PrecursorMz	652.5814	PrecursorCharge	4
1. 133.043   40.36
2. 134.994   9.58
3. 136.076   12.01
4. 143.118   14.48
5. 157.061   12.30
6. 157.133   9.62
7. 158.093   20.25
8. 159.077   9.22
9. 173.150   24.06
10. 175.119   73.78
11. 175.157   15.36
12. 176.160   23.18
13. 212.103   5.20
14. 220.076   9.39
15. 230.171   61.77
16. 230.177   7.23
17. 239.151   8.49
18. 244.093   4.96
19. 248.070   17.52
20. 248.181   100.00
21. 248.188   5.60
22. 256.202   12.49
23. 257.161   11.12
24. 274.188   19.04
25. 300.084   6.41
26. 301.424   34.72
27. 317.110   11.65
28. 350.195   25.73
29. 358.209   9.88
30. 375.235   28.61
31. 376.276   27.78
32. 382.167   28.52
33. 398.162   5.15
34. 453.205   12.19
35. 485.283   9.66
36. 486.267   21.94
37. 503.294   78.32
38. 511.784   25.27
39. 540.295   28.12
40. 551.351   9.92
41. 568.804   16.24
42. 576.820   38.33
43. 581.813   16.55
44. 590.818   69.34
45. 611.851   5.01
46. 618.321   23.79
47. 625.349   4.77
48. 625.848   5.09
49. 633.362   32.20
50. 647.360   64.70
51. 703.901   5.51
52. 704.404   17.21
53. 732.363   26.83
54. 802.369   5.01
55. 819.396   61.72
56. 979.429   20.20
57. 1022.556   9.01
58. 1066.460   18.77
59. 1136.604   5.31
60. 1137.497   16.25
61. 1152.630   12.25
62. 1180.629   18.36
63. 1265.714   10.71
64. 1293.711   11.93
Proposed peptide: (+229.16)-M(+15.99)VRPNQDGTLIASC(+57.02)SNDQTVR 90%
Modifications: a TMT 6/10/11-plex tag on the N-terminus, oxidation on M1 and carbamidomethylation on C14; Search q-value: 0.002; Protein match: Platelet-activating factor acetylhydrolase IB subunit beta (Pafah1b1, P63005); Protein positions: 239-259; Organism: Mus musculus; Neutral mass: 2606.296 Da; Stretches of unproven order: M1-Q6, D7-I11
Peak identities:
1. 133.043   40.36 (C(cam) immonium)
2. 134.994   9.58 (?)
3. 136.076   12.01 (?)
4. 143.118   14.48 (?)
5. 157.061   12.30 (?)
6. 157.133   9.62 (?)
7. 158.093   20.25 (y1-NH3)
8. 159.077   9.22 (?)
9. 173.150   24.06 (?)
10. 175.119   73.78 (y1)
11. 175.157   15.36 (?)
12. 176.160   23.18 (?)
13. 212.103   5.20 (?)
14. 220.076   9.39 (?)
15. 230.171   61.77 (whole tag)
16. 230.177   7.23 (?)
17. 239.151   8.49 (?)
18. 244.093   4.96 (?)
19. 248.070   17.52 (?)
20. 248.181   100.00 (?)
21. 248.188   5.60 (?)
22. 256.202   12.49 (?)
23. 257.161   11.12 (y2-NH3)
24. 274.188   19.04 (y2)
25. 300.084   6.41 (?)
26. 301.424   34.72 (?)
27. 317.110   11.65 (int(SND))
28. 350.195   25.73 (?)
29. 358.209   9.88 (y3-NH3)
30. 375.235   28.61 (y3)
31. 376.276   27.78 (?)
32. 382.167   28.52 (?)
33. 398.162   5.15 (?)
34. 453.205   12.19 (?)
35. 485.283   9.66 (y4-H2O)
36. 486.267   21.94 (b6^2)
37. 503.294   78.32 (y4)
38. 511.784   25.27 (?)
39. 540.295   28.12 (?)
40. 551.351   9.92 (?)
41. 568.804   16.24 (?)
42. 576.820   38.33 (?)
43. 581.813   16.55 (?)
44. 590.818   69.34 (?)
45. 611.851   5.01 (?)
46. 618.321   23.79 (y5)
47. 625.349   4.77 (?)
48. 625.848   5.09 (?)
49. 633.362   32.20 (?)
50. 647.360   64.70 (?)
51. 703.901   5.51 (?)
52. 704.404   17.21 (?)
53. 732.363   26.83 (y6)
54. 802.369   5.01 (y7-NH3)
55. 819.396   61.72 (y7)
56. 979.429   20.20 (y8)
57. 1022.556   9.01 (b7-CH4SO)
58. 1066.460   18.77 (y9)
59. 1136.604   5.31 (?)
60. 1137.497   16.25 (y10)
61. 1152.630   12.25 (?)
62. 1180.629   18.36 (b9-CH4SO)
63. 1265.714   10.71 (?)
64. 1293.711   11.93 (b10-CH4SO)

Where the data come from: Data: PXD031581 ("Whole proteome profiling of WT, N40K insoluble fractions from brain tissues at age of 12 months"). This one is from Mus musculus. The sample: run type: fraction series; material: hippocampus; time: 12 months of age; extract: RIPA-insoluble fraction (8 M urea, 2% SDS); tmt mix: wild type and N40K transgenic; fraction: 35. Enzyme used for proteolysis: trypsin. Spectra were acquired by HCD fragmentation; the instrument was Q Exactive HF.